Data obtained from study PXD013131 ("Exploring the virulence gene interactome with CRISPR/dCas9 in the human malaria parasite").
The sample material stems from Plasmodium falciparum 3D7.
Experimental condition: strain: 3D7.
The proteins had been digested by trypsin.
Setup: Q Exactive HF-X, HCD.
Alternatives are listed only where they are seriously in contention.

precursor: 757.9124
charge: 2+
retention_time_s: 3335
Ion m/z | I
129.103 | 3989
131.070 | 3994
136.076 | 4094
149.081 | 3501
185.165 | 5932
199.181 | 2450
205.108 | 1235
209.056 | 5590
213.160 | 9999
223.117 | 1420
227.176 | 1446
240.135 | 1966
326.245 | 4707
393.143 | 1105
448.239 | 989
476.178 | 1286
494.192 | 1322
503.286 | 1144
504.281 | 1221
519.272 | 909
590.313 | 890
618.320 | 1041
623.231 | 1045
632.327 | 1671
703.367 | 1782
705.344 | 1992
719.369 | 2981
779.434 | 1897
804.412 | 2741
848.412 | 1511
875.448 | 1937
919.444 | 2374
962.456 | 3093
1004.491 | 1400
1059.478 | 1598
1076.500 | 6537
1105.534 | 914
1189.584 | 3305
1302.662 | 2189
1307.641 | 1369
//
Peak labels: 185.165 (a2), 199.181 (LL-CO internal), 213.160 (b2), 227.176 (LL internal), 326.245 (b3), 504.281 (y4), 618.320 (y5), 719.369 (y6), 779.434 (b7-NH3), 848.412 (y7), 962.456 (y8), 1059.478 (y9-NH3), 1076.500 (y9), 1189.584 (y10), 1302.662 (y11)
Peptide: LVLLNNETNSELR [high, 99%]
Mods: none | Molecular formula: C64H111N19O23 | Explained intensity: 50% | Cleavages seen: 8 of 12 | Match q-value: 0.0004 | Neutral mass: 1513.810 Da